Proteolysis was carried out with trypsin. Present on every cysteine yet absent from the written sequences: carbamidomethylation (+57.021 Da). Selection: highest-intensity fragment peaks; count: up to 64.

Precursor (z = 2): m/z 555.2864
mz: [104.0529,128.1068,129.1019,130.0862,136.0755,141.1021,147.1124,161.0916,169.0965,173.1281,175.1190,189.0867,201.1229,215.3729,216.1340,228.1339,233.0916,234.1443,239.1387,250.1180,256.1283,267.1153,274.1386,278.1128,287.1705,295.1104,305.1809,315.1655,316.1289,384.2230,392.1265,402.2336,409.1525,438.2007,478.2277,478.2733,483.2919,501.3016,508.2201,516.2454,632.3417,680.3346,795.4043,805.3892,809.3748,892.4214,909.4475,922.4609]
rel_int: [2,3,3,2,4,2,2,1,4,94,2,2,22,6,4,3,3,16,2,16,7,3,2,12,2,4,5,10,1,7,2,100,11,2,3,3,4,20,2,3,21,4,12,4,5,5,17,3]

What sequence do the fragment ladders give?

Neutral precursor mass: 1108.558 Da, from m/z 555.2864 at charge 2+.

Stepping through the y ions from the C-terminus, beginning from water plus a proton (19.018):
y1 147.1124: +128.0946 = K
y2 234.1443: +87.0319 = S
y3 305.1809: +71.0366 = A
y4 402.2336: +97.0527 = P
y5 501.3016: +99.0680 = V
y6 632.3417: +131.0401 = M
y7 795.4043: +163.0626 = Y
y8 909.4475: +114.0432 = N
Intact peptide (MH+) less the final y ion: 200.12 = a gap (could be L/I + S, or T + V, in either order)

In the b series, reading runs from the N-terminus and begins at a proton (1.007):
b2 201.1229: +200.1156 = a gap (could be L/I + S, or T + V, in either order)
b3 315.1655: +114.0426 = N
b4 478.2277: +163.0622 = Y
b? 805.3892: +327.1615 = residues not identified by this step
Last b ion to MH+ minus water: 286.17 = residues not identified by this step

Putting the steps together: {200.1156}NYMVPASK. This is not a full sequence.

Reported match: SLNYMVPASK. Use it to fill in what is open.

SL accounts for the 200.1156 gap (calc. 200.116).
Its calculated mass is 1108.559 Da, and the precursor gives 1108.558.

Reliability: 0.99
Marked peaks: 104.0529 [immonium M], 129.1019 [y1-H2O], 130.0862 [y1-NH3], 136.0755 [immonium Y], 141.1021 [int. PA-CO], 147.1124 [y1], 169.0965 [int. PA], 173.1281 [a2], 201.1229 [b2], 216.1340 [y2-H2O], 228.1339 [int. LN], 234.1443 [y2], 250.1180 [int. NY-CO], 256.1283 [int. PAS], 267.1153 [int. YM-CO], 278.1128 [int. NY], 287.1705 [a3], 295.1104 [int. YM], 305.1809 [y3], 315.1655 [b3], 384.2230 [y4-H2O], 402.2336 [y4], 409.1525 [int. NYM], 478.2277 [b4], 483.2919 [y5-H2O], 501.3016 [y5], 508.2201 [int. NYMV], 632.3417 [y6], 795.4043 [y7], 805.3892 [b7], 892.4214 [y8-NH3], 909.4475 [y8]